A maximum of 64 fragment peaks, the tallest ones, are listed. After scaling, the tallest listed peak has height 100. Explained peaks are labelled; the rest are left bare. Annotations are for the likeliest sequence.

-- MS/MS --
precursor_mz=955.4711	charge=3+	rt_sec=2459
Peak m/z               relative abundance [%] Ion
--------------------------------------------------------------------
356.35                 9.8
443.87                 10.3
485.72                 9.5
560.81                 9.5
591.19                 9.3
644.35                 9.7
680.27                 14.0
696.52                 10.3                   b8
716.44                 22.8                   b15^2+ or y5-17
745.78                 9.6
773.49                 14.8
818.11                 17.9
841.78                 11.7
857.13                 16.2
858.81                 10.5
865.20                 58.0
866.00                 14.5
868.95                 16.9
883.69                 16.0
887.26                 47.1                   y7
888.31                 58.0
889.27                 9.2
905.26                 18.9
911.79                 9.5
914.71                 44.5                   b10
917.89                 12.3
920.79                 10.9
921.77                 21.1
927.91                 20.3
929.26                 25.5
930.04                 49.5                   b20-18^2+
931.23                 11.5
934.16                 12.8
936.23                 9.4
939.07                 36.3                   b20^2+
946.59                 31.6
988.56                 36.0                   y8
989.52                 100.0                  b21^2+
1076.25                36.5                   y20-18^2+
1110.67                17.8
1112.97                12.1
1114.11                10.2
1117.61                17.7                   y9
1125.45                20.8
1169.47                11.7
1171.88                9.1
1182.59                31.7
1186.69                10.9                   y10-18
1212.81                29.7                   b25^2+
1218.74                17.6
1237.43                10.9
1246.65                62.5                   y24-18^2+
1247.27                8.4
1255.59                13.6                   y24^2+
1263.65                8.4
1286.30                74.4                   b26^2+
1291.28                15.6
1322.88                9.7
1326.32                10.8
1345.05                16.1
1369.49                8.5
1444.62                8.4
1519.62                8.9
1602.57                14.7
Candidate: ALAVGANVAM(+15.99)LGSM(+15.99)IAGTSETPGEYFFK (confidence 0.90)
Molecular formula: C127H198N30O41S2; Mass error: +5.0 ppm; Backbone bonds with an ion: 8 of 27; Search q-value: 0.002; Protein: Inosine-5'-monophosphate dehydrogenase (P50098); Species: Trypanosoma brucei; Residues whose order the peaks leave open: A1-V4, G5-V8, A9-M10, L11-S19, P22-Y25, F27-K28

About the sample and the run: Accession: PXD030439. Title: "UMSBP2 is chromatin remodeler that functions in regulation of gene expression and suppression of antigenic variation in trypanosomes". Taxonomy: Trypanosoma brucei. Cleavage enzyme: trypsin. Note that the data were acquired on LTQ Orbitrap with CID fragmentation. Fragment tolerance: 0.5 m/z.